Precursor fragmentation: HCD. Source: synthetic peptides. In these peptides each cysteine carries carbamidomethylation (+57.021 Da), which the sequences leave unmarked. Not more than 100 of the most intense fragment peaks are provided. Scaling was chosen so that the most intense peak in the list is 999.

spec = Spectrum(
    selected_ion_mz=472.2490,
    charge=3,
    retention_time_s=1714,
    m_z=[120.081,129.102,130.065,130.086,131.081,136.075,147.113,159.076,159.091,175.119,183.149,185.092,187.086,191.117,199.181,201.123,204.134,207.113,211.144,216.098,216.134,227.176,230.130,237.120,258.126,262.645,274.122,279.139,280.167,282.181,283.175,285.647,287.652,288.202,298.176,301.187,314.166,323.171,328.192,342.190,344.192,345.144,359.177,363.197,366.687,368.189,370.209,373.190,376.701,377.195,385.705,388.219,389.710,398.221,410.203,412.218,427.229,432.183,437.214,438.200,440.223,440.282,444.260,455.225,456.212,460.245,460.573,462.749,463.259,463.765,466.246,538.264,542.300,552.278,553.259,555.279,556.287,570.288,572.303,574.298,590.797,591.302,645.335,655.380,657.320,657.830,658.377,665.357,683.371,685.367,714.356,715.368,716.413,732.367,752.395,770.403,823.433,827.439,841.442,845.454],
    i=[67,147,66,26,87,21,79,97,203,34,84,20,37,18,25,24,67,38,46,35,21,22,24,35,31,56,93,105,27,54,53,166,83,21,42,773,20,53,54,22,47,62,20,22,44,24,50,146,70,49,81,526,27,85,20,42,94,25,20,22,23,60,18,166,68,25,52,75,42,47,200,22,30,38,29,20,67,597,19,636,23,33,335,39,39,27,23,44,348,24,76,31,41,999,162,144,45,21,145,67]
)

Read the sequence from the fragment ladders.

With a charge of 3+, the precursor at m/z 472.2490 amounts to 1413.725 Da as a neutral molecule.

The y ladder begins at 19.018 (water plus a proton) and is read from the C-terminus:
y1 147.113: +128.095 = K
y2 204.134: +57.021 = G
y3 301.187: +97.053 = P
y4 388.219: +87.032 = S
y5 574.298: +186.079 = W
y6 645.335: +71.037 = A
y7 732.367: +87.032 = S
y8 845.454: +113.087 = L/I
MH+ - last y ion: 569.28 = a gap, left open

In the b series, reading runs from the N-terminus and begins at a proton (1.007):
b2 216.134: +215.127 = maybe K + S; order not shown
b3 344.192: +128.058 = Q
b5 570.288: +226.096 = maybe E + P; order not shown
b6 683.371: +113.083 = L/I
b7 770.403: +87.032 = S
b8 841.442: +71.039 = A

Partial sequence: <gap 215.127>Q<gap 226.096>LSAWSPGK. L stands for leucine or isoleucine, which have the same mass.

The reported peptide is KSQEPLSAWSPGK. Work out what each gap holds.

KS weighs 215.127, for the gap of 215.127.
EP weighs 226.095, for the gap of 226.096.
Total: 1413.725 Da calculated, 1413.725 Da from the precursor.

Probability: 99%
Marked peaks: {"y7": 732.367, "y3": 301.187, "y5": 574.298, "b5": 570.288, "y4": 388.219, "b6": 683.371, "y6": 645.335, "immonium W": 159.091, "precursor-H2O^3+": 466.246, "b4-H2O": 455.225, "b5^2+": 285.647, "b7-H2O": 752.395, "y1-H2O": 129.102, "b8": 841.442, "b7": 770.403, "y5-NH3^2+": 279.139, "int(SA)": 159.076, "int(SA-CO)": 131.081, "int(PL-CO)": 183.149, "y5^2+": 287.652, "b7^2+": 385.705, "y1": 147.113, "y7-H2O": 714.356, "y9-H2O^2+": 462.749, "b7-H2O^2+": 376.701, "b4-NH3": 456.212, "y5-H2O": 556.287, "y8": 845.454, "y2": 204.134, "y3-H2O": 283.175, "y6^2+": 323.171, "y4-H2O": 370.209, "b7-NH3^2+": 377.195, "b3": 344.192, "int(PL)": 211.144, "b8-H2O": 823.433, "b6-H2O": 665.357, "y7^2+": 366.687, "b8-H2O^2+": 412.218, "int(PLS)": 298.176, "a6": 655.380, "b5-H2O": 552.278, "int(SQ)": 216.098, "b4^2+": 237.120, "y11-H2O^2+": 591.302, "b5-NH3": 553.259, "int(PLS-H2O)": 280.167, "y1-NH3": 130.086, "int(LS)": 201.123, "b6^2+": 342.190, "b2": 216.134, "y8-H2O": 827.439, "int(SP)": 185.092, "y6-H2O^2+": 314.166}